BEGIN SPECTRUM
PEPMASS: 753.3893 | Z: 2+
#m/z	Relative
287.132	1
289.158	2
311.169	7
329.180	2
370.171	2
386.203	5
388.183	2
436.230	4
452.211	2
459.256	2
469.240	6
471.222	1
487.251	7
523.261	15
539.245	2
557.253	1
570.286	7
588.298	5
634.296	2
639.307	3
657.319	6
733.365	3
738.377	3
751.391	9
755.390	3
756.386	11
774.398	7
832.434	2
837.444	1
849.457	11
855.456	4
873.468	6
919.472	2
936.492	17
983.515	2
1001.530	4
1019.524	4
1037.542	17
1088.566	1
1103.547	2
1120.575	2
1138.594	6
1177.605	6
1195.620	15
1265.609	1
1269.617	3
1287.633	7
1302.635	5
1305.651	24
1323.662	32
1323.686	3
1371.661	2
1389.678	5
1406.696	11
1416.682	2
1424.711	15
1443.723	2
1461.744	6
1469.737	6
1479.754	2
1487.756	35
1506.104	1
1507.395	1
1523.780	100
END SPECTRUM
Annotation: no assignments
Shortlist: no reliable match

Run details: Taxonomy: Mus musculus. The protease used was trypsin. Acquisition instrument: timsTOF Pro 2. Note that fragments of known charge are reported as if singly charged.